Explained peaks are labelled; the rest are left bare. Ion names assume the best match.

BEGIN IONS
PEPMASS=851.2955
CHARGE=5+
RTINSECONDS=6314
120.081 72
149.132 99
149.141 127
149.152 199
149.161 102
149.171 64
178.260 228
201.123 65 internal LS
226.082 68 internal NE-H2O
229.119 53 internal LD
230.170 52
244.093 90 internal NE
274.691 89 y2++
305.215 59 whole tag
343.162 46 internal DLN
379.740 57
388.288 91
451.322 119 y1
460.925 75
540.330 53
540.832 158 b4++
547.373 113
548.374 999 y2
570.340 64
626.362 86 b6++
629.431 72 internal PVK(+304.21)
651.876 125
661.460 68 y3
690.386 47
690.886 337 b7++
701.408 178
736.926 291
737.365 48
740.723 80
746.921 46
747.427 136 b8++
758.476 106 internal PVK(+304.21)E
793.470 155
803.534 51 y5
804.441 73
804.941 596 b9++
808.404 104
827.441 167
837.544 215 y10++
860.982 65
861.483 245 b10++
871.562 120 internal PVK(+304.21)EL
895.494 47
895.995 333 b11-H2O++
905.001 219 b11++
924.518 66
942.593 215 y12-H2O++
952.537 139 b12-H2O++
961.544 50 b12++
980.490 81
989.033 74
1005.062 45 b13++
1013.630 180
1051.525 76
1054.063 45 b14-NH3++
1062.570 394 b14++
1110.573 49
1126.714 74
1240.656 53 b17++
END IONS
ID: (+304.21)-DK(+304.21)LDGNELDLSLSDLNEVPVK(+304.21)ELAALPK(+304.21) 99%
Calculated monoisotopic mass: 4251.4360 Da
Precursor error: +1.2 ppm
Intensity explained: 61%
Bond coverage: 16 of 27
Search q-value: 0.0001
From protein: Leucine-rich repeat-containing protein 59 (Lrrc59, Q922Q8)
Location: 13-40
Organism: Mus musculus
Neutral mass: 4251.441 Da
Residues the ladder does not order: D1-D4, G5-N6, L15-E17, P19-L23

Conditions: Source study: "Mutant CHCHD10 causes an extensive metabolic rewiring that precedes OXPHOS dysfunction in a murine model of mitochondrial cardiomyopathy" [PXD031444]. The sample material stems from Mus musculus. Conditions of this sample: material: heart. The digesting enzyme was trypsin. Fragmentation by HCD; spectra measured on Orbitrap Fusion Lumos.